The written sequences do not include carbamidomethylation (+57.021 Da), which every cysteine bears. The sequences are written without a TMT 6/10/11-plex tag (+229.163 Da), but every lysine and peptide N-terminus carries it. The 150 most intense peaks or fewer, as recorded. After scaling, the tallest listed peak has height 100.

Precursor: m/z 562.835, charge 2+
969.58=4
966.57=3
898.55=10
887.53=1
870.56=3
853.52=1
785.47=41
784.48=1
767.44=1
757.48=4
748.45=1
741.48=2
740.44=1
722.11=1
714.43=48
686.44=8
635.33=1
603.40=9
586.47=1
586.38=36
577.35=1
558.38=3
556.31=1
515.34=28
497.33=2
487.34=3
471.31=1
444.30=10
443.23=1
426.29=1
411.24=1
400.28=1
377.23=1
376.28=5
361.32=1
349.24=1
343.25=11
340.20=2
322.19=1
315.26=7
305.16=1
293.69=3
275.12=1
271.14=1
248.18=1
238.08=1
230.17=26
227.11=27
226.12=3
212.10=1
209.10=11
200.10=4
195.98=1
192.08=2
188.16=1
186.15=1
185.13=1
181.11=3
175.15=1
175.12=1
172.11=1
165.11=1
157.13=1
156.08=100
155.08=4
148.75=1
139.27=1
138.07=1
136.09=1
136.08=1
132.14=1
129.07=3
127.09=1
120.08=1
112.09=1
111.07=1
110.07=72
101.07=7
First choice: ITAAQALAH
Match probability: 99%
Alternative assignments: -
PTMs: only the fixed ones | Calculated monoisotopic mass: 1123.6552 Da | Intensity explained: 88% | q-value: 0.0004 | Taxon: Homo sapiens | Measured neutral mass: 1123.655 Da | Residues whose order the peaks leave open: none
Annotation: 101.07 imm. Q | 110.07 imm. H | 111.07 imm. H 13C | 138.07 y1-18 | 156.08 y1 | 157.13 internal AL-28 | 172.11 internal AQ-28 | 185.13 internal AL | 200.10 internal AQ | 209.10 y2-18 | 227.11 y2 | 230.17 cleaved tag | 271.14 internal AAQ | 315.26 a1 | 322.19 y3-18 | 340.20 y3 | 343.25 b1 | 411.24 y4 | 426.29 b2-18 | 444.30 b2 | 487.34 a3 | 497.33 b3-18 | 515.34 b3 | 558.38 a4 | 586.38 b4 | 686.44 a5 | 714.43 b5 | 757.48 a6 | 785.47 b6 | 870.56 a7 | 898.55 b7

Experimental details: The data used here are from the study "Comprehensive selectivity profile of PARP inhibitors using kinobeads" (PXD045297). Derived from Homo sapiens. Sample conditions: material: lysate mix of HEK293, K-562, HepG2 cells and placenta; method: kinobeads pull-down, TMT labelled. Proteins were cut into peptides with trypsin.